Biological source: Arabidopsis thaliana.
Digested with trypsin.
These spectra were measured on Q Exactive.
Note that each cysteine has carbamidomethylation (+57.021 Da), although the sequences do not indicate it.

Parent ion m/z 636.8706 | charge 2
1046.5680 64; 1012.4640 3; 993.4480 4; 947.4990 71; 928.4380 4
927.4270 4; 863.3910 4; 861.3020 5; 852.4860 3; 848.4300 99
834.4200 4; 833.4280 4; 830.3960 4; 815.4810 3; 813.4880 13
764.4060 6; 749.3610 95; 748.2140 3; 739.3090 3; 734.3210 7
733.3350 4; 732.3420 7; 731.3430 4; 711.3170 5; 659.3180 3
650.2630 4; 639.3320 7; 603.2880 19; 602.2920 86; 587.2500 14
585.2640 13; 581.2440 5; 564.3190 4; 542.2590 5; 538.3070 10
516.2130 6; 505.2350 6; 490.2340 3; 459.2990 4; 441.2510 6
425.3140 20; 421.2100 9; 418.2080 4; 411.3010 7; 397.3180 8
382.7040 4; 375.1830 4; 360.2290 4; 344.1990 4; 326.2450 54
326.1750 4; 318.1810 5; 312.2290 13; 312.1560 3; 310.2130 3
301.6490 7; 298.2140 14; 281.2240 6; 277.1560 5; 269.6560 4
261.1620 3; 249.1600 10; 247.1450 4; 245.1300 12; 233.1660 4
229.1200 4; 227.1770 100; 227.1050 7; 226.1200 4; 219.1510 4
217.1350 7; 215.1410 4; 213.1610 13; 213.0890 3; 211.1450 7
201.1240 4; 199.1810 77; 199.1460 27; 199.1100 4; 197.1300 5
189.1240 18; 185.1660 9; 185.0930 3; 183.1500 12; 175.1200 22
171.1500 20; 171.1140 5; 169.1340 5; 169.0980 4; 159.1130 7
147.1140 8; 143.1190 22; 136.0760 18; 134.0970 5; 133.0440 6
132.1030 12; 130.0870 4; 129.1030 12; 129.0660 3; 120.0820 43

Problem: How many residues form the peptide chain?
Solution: Length: 12 residues.

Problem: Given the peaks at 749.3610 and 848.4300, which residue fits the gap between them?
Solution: The distance between the peaks is 99.0690, which fits the residue mass of valine (V), 99.0684.

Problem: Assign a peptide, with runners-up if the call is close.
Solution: {"LIVVVFPSGGER": "very strong, 99%"}

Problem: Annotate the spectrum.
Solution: imm(F) (120.08), internal-VV-CO (171.15), y(1) (175.12), internal-PS (185.09), internal-IV-CO (185.17), internal-VV (199.15), a(2) (199.18), internal-IV (213.16), internal-FP-CO (217.14), internal-VF-CO (219.15), b(2) (227.18), internal-FP (245.13), internal-VF (247.15), internal-VVV (298.21), y(6)^2 (301.65), internal-IVV (312.23), b(3) (326.25), internal-VFP (344.20), y(7)^2 (375.18), a(4) (397.32), internal-IVVV (411.30), y(4) (418.21), b(4) (425.31), y(5) (505.24), y(6)-NH3 (585.26), y(6) (602.29), y(7) (749.36), y(8) (848.43), y(9) (947.50), y(10) (1046.57)

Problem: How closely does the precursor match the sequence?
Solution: Using the theoretical m/z of 636.8692, one obtains an error of +2.3 ppm.